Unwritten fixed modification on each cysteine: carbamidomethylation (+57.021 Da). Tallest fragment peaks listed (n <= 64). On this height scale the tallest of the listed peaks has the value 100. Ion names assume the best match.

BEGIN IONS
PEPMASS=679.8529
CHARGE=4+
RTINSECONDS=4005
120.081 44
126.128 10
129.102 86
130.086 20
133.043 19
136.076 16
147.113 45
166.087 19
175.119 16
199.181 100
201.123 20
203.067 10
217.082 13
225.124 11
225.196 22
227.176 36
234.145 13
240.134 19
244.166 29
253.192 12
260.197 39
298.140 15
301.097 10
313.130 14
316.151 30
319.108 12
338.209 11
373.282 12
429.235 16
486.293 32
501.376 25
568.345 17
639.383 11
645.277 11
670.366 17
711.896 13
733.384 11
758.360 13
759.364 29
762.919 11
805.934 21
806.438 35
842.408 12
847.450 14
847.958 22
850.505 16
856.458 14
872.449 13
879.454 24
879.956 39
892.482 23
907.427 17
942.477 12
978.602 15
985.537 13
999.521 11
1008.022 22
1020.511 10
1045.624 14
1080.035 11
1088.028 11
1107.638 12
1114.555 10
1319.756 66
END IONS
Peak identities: a2 at 199.18; y1-H2O at 129.10; y1 at 147.11; F immonium at 120.08; y2 at 260.20; y15++ M+1 at 879.96; b2 at 227.18; y14++ M+1 at 806.44; int(LSD) at 316.15; b7 at 759.36; y4 at 501.38; y15++ at 879.45; y18++ at 1008.02; y15-CH4SO++ M+1 at 847.96; y14++ at 805.93; y1-NH3 at 130.09; C(cam) immonium at 133.04; b4 at 429.24; y7 at 850.51; y8 at 978.60; int(LSD-H2O) at 298.14; y15-CH4SO++ at 847.45; y12++ at 711.90; y9 at 1107.64; int(CGT) at 319.11; b8-H2O at 842.41; y3 at 373.28; y19++ at 1088.03; int(CGT-H2O) at 301.10
Shortlist:
- LLSDLCGTVM[Oxidation]STTDVEKSFDKLLK, 99%
Mass error: +4.2 ppm
Matched intensity: 58%
Cleavages seen: 15 of 23
From protein: Programmed cell death protein 4 (PDCD4, Q53EL6)
Position in protein: 222-245
Observed mass: 2715.382 Da
Order not fixed by the main ion series: S3-D4, T8-V9, S11-T12, T13-V15, S18-D20

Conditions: Sample: Homo sapiens. Sample conditions: clinical group: histologically normal; time: adult; material: natural killer cells; extract: basic reversed-phase peptide fractionation; method: basic reversed-phase fractionation, LTQ Orbitrap Elite; fraction: 13. Peptides were produced with trypsin as the protease. Acquired with HCD fragmentation.